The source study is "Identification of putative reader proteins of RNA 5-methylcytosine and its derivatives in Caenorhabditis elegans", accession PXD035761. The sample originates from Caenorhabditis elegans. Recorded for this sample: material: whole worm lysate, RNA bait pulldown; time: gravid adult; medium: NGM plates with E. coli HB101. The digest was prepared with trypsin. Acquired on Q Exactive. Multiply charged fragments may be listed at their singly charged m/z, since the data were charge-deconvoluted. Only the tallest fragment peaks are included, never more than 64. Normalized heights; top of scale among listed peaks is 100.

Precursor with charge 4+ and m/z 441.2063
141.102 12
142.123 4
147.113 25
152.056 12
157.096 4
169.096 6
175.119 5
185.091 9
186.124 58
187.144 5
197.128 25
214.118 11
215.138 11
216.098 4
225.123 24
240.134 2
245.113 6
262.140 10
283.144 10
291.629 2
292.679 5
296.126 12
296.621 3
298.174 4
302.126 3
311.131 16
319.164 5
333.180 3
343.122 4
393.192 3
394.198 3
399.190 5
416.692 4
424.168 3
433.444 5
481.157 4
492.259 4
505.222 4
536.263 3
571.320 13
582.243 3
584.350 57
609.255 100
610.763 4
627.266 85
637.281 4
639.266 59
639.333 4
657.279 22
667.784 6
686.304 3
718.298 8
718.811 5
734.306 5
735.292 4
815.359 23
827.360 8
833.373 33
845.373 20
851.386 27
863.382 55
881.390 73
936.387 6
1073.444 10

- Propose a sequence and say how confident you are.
  #1 NVLTNFHAMSM[Oxidation]THDK (good, 90%)
#2 NVLTNFHAM[Oxidation]SMTHDK (speculative, 5%)

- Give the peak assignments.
  186.12,a2
147.11,y1
214.12,b2
262.14,y2
1073.44,y9
718.30,y12++
936.39,y8
667.78,y11++
245.11,y2-NH3
734.31,y6
610.76,y10++
686.30,y12-CH4SO++

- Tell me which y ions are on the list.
  y1, y2, y6, y8, y9, y10, y11 and y12.

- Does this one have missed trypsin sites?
  Count: 0.

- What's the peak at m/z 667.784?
  Assignment for m/z 667.784: y11++, i.e. the last 11 residues (NFHAMSMTHDK), charge 2+.

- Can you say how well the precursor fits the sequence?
  The expected m/z is 441.2066, making the error -0.8 ppm.